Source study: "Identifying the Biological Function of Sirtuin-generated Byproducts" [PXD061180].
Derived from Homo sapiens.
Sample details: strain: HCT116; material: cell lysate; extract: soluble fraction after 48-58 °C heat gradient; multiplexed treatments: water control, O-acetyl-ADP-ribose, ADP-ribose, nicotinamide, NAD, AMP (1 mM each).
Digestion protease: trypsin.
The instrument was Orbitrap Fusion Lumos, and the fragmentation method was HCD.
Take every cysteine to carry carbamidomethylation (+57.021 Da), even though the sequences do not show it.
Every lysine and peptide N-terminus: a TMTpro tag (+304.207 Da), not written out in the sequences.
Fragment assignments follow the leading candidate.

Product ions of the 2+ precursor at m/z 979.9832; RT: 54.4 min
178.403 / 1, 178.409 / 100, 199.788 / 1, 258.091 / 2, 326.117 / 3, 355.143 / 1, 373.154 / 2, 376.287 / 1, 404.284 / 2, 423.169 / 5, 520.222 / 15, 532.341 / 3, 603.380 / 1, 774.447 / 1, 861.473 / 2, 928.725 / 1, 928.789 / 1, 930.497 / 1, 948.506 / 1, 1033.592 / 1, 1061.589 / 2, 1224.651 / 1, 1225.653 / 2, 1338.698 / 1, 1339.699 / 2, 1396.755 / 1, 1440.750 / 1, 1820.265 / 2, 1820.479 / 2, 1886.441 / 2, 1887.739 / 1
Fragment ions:
326.12	y2
423.17	y3
520.22	y4
404.28	b1
532.34	b2
603.38	b3
774.45	b5
861.47	b6
948.51	b7
1061.59	b8
1224.65	b9
1338.70	b10
930.50	b7-H2O
376.29	a1
1033.59	a8
355.14	internal-PPC
Peptide matches:
* VQAGNSSLYNTPPCF	0.99
Formula: C80[13C]7H132N20[15N]2O27S; Bonds covered: 12 of 14; Peptide ends: one end was not made by the enzyme